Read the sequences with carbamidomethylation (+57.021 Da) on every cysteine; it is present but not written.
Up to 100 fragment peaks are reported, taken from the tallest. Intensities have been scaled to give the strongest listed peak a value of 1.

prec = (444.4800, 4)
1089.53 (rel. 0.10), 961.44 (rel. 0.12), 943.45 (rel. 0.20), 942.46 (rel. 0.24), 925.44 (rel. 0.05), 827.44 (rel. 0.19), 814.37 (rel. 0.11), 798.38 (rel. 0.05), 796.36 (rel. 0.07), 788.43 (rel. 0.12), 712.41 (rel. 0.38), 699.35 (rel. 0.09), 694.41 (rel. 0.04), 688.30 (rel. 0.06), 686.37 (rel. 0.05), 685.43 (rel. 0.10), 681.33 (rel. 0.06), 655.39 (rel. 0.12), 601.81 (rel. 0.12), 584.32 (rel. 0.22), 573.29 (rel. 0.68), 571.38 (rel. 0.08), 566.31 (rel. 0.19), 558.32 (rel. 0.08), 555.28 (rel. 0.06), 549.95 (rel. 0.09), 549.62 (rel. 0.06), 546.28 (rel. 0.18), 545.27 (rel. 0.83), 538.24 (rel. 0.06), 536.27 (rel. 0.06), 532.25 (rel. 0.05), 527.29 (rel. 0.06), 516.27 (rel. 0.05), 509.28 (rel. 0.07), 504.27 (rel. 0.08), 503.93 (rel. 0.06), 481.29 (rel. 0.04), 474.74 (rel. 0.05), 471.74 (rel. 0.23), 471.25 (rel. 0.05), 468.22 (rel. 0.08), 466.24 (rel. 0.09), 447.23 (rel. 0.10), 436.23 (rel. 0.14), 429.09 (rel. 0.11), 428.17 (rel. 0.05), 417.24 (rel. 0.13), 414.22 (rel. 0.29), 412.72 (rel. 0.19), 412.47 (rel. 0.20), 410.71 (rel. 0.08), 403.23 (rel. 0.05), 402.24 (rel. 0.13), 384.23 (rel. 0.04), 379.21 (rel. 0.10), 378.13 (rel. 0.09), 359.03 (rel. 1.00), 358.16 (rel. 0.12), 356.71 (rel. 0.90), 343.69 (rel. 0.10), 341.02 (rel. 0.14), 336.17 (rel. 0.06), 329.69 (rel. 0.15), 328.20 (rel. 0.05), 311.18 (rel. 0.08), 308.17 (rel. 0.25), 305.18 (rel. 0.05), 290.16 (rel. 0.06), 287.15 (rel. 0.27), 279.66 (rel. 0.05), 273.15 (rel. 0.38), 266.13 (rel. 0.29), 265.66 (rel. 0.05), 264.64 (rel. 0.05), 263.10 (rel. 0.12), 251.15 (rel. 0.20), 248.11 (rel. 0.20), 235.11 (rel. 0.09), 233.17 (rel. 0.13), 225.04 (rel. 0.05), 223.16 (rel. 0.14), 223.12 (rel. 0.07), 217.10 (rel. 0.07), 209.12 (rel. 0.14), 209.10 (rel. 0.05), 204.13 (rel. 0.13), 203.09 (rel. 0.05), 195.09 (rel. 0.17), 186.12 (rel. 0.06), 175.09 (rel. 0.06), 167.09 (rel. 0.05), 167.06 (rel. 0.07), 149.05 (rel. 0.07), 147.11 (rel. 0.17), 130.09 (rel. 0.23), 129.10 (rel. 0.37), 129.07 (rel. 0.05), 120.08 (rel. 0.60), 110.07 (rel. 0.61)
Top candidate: GAHLGHIFDDGPRPTGK (0.99)
Elemental formula: C78H119N25O23; Explained intensity: 66%; Protein match: Methionine-R-sulfoxide reductase B3 (MSRB3, Q8IXL7); Taxon: Homo sapiens; Neutral mass: 1773.891 Da
Assigned peaks:
y7++	356.71
y10++	545.27
b6	573.29
imm H	110.07
imm F	120.08
y7	712.41
y1-H2O	129.10
b3	266.13
y8++	414.22
b6++	287.15
internal HLG	308.17
y9	942.46
y9++	471.74
y1-NH3	130.09
internal HL	251.15
b3-H2O	248.11
y15++++	412.47
y8	827.44
y15++++ iso1	412.72
y1	147.11
internal GH	195.09
internal HL-CO	223.16
b5	436.23
y2	204.13
y4	402.24
y11++	601.81
y6	655.39
internal FD	263.10
b7++	343.69
y10	1089.53
y12+++	447.23
b4	379.21
internal FD-CO	235.11
y13+++	466.24
y15+++ iso1	549.95
internal FDD	378.13
y14+++ iso1	504.27
internal GPR	311.18
internal PRPTG	509.28
y10-H2O++	536.27
y14+++	503.93
y15+++	549.62
b6-H2O	555.28
y2-H2O	186.12
y3	305.18
b7	686.37
internal GH-CO	167.09
y9-NH3	925.44
b10++	532.25
internal AH	209.10
y6++	328.20
b2	129.07
b9++	474.74
y4-H2O	384.23
y7-H2O	694.41

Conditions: Organism(s): Homo sapiens. For these spectra the fragmentation method was HCD.